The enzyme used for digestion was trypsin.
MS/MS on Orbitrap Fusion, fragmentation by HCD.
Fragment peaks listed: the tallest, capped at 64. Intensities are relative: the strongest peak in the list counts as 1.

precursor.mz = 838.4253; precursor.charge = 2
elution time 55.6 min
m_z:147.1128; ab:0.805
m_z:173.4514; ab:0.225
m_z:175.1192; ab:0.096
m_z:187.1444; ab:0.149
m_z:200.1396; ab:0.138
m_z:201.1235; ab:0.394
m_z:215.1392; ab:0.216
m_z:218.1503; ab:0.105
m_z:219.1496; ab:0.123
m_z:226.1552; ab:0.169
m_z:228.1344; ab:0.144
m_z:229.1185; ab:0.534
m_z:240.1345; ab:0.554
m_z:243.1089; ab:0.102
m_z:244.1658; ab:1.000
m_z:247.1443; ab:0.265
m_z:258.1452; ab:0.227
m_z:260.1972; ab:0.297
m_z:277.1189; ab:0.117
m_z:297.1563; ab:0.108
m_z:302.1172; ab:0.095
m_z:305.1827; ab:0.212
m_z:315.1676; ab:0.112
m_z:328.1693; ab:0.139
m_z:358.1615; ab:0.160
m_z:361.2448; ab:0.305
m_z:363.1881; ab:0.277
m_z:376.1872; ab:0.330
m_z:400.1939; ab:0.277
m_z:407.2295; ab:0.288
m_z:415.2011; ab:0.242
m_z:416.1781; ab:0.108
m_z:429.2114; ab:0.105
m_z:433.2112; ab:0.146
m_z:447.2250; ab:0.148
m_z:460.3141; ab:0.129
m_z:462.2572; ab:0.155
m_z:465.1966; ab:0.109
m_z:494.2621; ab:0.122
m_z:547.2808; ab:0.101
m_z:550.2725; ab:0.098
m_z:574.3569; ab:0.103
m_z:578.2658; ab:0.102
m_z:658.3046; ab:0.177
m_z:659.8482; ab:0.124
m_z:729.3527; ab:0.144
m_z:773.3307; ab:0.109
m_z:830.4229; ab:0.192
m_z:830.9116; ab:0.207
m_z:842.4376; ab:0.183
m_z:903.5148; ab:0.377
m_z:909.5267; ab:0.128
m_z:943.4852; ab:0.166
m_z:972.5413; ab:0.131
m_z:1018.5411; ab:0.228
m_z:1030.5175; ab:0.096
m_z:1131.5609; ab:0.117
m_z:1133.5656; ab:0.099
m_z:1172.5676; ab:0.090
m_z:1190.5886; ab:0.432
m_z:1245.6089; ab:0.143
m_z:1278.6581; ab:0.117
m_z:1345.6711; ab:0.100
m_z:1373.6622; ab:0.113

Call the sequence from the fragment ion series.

At charge 2+, a precursor m/z of 838.4253 gives a neutral mass of 1674.836 Da.

y ions read from the C-terminal end; the starting point is water plus a proton (19.018):
y1 147.1128: +128.0950 = K
y2 260.1972: +113.0844 = L/I
y3 361.2448: +101.0476 = T
y4 460.3141: +99.0693 = V
y5 574.3569: +114.0428 = N
y ion 903.5148: +329.1579 = a stretch that the mass alone does not identify
y ion 1018.5411: +115.0263 = a mass that would fit D
y ion 1133.5656: +115.0245 = D
y ion 1190.5886: +57.0230 = G
Difference between MH+ and the last y ion: 485.25 = a stretch that the mass alone does not identify

Start at 1.007 (a proton) and follow the b series from the N-terminus:
b2 229.1185: +228.1112 = perhaps D + L/I, or E + V, or M + P (order unknown)
b3 358.1615: +129.0430 = E
b ion 658.3046: +300.1431 = a stretch that the mass alone does not identify
b ion 773.3307: +115.0261 = a mass that would fit D

Between the cleavages of b 358.1615 and y 1190.5886, by the precursor mass: 128.10 = K

These steps get as far as [gap 228.1112]EKGD[gap 115.0261][gap 329.1579]NVTLK, leaving the gaps open. L stands for leucine or isoleucine, which have the same mass.

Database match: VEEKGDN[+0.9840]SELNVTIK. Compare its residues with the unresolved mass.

VE weighs 228.111, for the gap of 228.1112.
N[+0.9840] weighs 115.027, for the gap of 115.0261.
SEL weighs 329.159, for the gap of 329.1579.
Peptide mass: 1674.831 Da (calculated).

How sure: 0.99
Peak labels: y(1) = 147.1128, a(2) = 201.1235, b(2) = 229.1185, y(2) = 260.1972, EKG-H2O internal = 297.1563, EKG internal = 315.1676, b(3) = 358.1615, y(3) = 361.2448, KGDN[+0.9840] internal = 416.1781, y(4) = 460.3141, y(5) = 574.3569, b(6) = 658.3046, y(12)++ = 659.8482, b(7) = 773.3307, y(8) = 903.5148, y(9) = 1018.5411, y(10) = 1133.5656, y(11) = 1190.5886